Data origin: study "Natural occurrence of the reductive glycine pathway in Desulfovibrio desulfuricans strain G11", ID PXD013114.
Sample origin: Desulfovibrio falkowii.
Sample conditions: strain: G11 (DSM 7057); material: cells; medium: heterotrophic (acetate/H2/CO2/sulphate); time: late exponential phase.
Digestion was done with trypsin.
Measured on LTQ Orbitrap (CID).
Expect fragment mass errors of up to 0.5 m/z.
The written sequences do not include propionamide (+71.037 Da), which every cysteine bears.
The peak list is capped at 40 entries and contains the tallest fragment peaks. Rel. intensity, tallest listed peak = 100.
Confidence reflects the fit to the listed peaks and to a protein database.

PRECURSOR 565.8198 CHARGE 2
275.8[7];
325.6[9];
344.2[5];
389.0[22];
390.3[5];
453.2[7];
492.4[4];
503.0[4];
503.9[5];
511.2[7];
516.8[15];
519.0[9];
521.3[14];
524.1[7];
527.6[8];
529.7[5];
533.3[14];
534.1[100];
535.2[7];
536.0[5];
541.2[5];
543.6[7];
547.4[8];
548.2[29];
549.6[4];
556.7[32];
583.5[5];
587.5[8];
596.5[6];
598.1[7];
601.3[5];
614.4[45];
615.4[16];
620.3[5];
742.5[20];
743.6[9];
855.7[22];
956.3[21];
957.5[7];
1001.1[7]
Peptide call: M[Oxidation]KLKPLNDR (98%)
Mods: oxidation on M1
Formula: C48H87N15O14S
Intensity explained: 35%
Protein match: Co-chaperonin GroES (groES, A0ABQ0E6B4)
Protein's organism: Desulfovibrio falkowii
Measured neutral mass: 1129.625 Da
Residues whose order the peaks leave open: K4-D8
Explained peaks:
- y5 or b5, 614.4
- prec-H2O^2, 556.7
- y7, 855.7
- b3, 389.0
- b8, 956.3
- y6, 742.5
- y6 iso1, 743.6
- b8 iso1, 957.5
- y8^2, 492.4